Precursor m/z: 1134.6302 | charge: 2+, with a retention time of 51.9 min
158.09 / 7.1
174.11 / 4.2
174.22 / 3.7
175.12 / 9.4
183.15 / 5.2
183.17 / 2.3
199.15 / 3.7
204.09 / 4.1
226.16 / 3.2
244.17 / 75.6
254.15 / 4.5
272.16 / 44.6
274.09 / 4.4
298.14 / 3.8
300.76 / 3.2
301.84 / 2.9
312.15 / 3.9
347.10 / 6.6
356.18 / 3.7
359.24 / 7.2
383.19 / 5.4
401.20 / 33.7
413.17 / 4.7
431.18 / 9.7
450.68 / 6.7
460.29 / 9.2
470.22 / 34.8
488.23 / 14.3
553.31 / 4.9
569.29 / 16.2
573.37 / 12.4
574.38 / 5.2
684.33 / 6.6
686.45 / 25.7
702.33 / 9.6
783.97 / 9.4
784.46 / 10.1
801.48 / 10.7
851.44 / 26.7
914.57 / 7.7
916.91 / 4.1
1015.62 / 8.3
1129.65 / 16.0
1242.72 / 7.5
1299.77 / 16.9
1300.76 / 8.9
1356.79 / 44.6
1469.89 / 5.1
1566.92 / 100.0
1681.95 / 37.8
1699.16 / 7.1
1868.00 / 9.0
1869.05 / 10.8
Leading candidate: [Carbamidomethyl]-TLESVDPLGGLNTIDILTAIR
Probability: 0.65
Measured neutral mass: 2267.246 Da
Identified fragments: y1-NH3 158.09, y1 175.12, a2 244.17, b2-H2O 254.15, b2 272.16, int(VDP) 312.15, y3 359.24, b3-H2O 383.19, b3 401.20, int(ESVD) 431.18, y4 460.29, b4-H2O 470.22, b4 488.23, b5-H2O 569.29, y5 573.37, b6-H2O 684.33, y6 686.45, b6 702.33, y15^2 783.97, y7-NH3 784.46, y7 801.48, y8 914.57, y9 1015.62, y10 1129.65, y12 1299.77, y13 1356.79, y14 1469.89, y15 1566.92, y16 1681.95

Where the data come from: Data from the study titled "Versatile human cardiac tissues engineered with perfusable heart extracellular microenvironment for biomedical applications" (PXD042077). The sample was obtained from Sus scrofa domesticus. Sample details: material: decellularized heart extracellular matrix hydrogel. Enzyme: trypsin. Note that the data were acquired on Q Exactive HF with HCD fragmentation.